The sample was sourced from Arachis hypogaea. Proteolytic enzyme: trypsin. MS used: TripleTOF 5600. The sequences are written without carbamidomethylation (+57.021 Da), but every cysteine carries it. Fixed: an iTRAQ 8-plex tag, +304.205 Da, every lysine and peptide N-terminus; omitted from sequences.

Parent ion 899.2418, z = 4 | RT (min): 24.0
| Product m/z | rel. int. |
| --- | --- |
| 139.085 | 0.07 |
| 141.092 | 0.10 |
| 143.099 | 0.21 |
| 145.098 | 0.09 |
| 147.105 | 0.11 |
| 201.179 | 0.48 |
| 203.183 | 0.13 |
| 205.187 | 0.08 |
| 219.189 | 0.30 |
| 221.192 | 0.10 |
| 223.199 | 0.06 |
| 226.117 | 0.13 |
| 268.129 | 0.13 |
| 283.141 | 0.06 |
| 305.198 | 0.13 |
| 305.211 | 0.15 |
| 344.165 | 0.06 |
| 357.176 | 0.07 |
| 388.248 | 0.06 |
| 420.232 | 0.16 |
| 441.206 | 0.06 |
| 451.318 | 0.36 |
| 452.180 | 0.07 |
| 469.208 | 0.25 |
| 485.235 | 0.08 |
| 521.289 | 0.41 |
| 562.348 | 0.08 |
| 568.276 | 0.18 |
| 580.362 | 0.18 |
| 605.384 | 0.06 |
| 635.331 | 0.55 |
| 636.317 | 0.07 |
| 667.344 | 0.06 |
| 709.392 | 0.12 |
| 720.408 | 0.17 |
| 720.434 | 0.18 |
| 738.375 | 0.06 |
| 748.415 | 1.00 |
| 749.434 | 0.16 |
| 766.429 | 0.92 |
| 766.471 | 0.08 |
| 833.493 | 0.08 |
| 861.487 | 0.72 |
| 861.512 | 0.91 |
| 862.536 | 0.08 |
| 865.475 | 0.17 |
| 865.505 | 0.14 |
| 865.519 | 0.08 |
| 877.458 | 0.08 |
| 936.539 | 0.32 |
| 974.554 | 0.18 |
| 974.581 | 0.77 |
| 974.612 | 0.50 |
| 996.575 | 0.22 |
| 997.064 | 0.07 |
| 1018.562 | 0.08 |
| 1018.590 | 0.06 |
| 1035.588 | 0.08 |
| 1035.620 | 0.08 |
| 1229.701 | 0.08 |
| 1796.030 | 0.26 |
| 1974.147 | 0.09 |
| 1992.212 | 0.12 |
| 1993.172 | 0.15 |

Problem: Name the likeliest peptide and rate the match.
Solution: TDGGILLPSTAQTKPQGGEVVAVGEEK
Est. probability: 99%

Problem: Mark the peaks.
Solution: 748.42 b5+, 766.43 y4+, 974.58 b7+, 861.49 b6+, 635.33 b4+, 521.29 b2+, 451.32 y1+, 936.54 y6+, 469.21 internal PQGGE, 996.58 b14++, 568.28 internal PQGGEV, 580.36 y2+, 305.21 intact tag, 865.51 y5+, 226.12 internal PQ, 709.39 y3+, 1974.15 b14-H2O+, 1018.56 y7-NH3+, 485.24 internal PSTAQ, 1035.59 y7+, 562.35 y2-H2O+, 357.18 internal PSTA, 283.14 internal PQG

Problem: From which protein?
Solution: 20 kDa chaperonin, chloroplastic (Ahy_B03g065281, A0A445A189), residues 105 to 131; number of other genes with the same peptide: 1.

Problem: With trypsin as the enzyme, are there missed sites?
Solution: There are none.